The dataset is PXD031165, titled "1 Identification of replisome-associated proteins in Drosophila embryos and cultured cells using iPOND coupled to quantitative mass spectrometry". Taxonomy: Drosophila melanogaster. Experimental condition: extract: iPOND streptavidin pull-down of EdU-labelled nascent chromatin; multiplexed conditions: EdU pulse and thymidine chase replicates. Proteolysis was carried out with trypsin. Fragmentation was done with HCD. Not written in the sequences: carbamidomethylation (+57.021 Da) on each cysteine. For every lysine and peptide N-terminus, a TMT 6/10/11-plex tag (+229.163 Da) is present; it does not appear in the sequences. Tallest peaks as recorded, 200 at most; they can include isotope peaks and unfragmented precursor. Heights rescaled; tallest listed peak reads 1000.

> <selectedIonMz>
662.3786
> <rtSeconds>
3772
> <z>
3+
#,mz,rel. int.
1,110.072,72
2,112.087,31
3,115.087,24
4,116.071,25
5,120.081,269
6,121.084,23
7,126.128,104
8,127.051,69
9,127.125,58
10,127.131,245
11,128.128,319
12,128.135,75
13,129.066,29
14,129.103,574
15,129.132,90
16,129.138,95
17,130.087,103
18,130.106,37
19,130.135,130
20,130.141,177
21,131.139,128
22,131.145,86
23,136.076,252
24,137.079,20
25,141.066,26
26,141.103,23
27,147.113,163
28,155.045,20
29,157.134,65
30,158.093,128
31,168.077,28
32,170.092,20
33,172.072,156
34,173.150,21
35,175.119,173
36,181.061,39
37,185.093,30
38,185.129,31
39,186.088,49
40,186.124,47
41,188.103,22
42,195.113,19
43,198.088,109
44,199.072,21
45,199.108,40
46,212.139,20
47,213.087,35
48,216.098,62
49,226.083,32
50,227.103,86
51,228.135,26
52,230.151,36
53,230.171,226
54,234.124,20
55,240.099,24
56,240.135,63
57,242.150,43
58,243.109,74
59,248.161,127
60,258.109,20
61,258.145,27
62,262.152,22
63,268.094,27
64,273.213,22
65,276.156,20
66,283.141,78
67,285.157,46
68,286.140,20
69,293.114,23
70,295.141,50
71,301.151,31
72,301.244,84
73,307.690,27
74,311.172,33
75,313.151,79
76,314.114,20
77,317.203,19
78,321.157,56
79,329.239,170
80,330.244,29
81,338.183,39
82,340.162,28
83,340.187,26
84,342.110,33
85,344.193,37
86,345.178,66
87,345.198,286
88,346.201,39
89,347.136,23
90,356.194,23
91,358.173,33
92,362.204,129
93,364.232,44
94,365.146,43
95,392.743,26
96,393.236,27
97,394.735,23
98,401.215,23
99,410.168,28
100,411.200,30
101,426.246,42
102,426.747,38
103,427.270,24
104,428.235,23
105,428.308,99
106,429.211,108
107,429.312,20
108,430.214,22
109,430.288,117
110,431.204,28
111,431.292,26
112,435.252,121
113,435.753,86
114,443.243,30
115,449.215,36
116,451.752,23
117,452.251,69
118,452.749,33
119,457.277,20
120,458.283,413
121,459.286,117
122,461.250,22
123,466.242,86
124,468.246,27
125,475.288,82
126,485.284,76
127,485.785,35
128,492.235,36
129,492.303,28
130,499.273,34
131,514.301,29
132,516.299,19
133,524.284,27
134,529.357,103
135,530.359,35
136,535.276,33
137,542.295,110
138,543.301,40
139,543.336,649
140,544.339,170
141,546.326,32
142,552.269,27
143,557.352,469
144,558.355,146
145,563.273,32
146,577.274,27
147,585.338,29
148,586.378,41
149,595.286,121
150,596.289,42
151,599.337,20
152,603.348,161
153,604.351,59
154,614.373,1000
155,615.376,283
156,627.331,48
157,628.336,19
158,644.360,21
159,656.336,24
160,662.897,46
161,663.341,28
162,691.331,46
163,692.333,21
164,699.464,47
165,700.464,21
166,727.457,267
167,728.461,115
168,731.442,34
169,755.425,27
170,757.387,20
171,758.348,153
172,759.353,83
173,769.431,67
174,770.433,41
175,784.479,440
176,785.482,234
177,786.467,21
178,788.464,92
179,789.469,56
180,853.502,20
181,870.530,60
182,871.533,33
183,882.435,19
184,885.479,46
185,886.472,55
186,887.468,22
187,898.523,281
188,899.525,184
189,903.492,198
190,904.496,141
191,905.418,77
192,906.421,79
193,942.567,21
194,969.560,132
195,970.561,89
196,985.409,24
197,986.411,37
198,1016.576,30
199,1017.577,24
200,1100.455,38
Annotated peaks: 329.24 is b1; 428.31 is b2; 543.34 is b3; 614.37 is b4; 727.46 is b5; 784.48 is b6; 898.52 is b7; 969.56 is b8; 228.14 is y2-H2O; 356.19 is y4-H2O; 301.24 is a1; 586.38 is a4; 699.46 is a5; 870.53 is a7; 242.15 is int ALG; 243.11 is int GNA; 285.16 is int LGN; 286.14 is int VDA; 230.17 is tag ion; 126.13 is reporter; 127.13 is reporter; 127.13 is reporter; 128.13 is reporter; 128.14 is reporter; 129.13 is reporter; 129.14 is reporter; 130.14 is reporter; 130.14 is reporter; 131.14 is reporter; 131.15 is reporter; 330.24 is b1 M+1; 429.31 is b2 M+1; 544.34 is b3 M+1; 615.38 is b4 M+1; 700.46 is a5 M+1; 728.46 is b5 M+1; 785.48 is b6 M+1; 871.53 is a7 M+1; 899.53 is b7 M+1; 970.56 is b8 M+1
Peptide: VVDALGNAIDGKGAIN
Confidence: fairly high
Calculated monoisotopic mass: 1984.1359 Da; Precursor mass error: -11.0 ppm; Bond coverage: 8 of 15; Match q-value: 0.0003; Protein match: ATP synthase subunit alpha, mitochondrial (blw, P35381); Position in protein: 149-164; Protein's organism: Drosophila melanogaster; Measured neutral mass: 1984.114 Da